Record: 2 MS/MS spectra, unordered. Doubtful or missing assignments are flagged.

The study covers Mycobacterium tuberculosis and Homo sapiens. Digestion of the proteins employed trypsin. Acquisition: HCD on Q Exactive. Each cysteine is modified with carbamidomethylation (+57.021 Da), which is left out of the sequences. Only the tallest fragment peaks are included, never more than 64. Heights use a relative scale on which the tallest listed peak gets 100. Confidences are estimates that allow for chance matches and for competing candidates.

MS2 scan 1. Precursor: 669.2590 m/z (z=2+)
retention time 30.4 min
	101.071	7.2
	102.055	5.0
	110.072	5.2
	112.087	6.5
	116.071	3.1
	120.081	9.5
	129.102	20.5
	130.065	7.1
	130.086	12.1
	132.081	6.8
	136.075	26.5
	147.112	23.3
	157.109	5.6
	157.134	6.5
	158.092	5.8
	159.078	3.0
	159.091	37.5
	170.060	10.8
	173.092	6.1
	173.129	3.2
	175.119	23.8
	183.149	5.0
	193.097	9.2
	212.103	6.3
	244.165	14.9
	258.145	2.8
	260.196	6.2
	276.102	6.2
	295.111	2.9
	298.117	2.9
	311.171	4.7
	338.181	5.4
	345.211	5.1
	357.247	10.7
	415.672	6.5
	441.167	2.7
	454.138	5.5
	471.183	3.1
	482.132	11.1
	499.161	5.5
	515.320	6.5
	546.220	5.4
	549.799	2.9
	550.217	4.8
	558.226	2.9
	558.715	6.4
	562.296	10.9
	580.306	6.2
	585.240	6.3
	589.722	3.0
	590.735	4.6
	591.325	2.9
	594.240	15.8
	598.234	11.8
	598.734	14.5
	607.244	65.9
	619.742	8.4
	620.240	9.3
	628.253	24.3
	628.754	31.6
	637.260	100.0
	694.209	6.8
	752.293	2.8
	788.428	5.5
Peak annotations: 101.071 (immonium Q); 102.055 (immonium E); 112.087 (immonium R-NH3); 136.075 (immonium Y); 157.109 (y1-H2O); 158.092 (y1-NH3); 159.091 (immonium W); 175.119 (y1); 298.117 (b2-NH3); 338.181 (y2); 454.138 (a3); 482.132 (b3); 562.296 (y4-H2O); 580.306 (y4); 637.260 (prec-CH4SO(2+))
Proposed peptides:
1) WQEEM[Oxidation]ELYR + a calcium ion in place of two protons (+37.947 Da) (site open) | 0.30

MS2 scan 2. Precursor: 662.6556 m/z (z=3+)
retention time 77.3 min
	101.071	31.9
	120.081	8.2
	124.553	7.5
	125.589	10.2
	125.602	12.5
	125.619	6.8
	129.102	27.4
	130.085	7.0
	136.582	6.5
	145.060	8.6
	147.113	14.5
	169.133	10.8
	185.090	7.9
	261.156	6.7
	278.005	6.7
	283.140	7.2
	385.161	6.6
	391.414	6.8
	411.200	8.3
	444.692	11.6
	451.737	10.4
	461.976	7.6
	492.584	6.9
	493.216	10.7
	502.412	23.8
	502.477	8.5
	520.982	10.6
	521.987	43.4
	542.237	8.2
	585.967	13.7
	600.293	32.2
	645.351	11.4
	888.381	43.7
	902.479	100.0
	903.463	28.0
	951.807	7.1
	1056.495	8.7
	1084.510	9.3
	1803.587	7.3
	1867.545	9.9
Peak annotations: 101.071 (immonium Q); 129.102 (y1-H2O); 130.085 (y1-NH3); 145.060 (b2); 147.113 (y1); 283.140 (int. PGQ); 411.200 (int. PGQQ); 444.692 (b8(2+)); 451.737 (y8(2+)); 493.216 (b9(2+)); 542.237 (int. PGQQM); 888.381 (b8); 902.479 (y8); 1084.510 (b10)
Proposed peptides:
1) SGQSEDRQPVPGQQMTLK | 0.50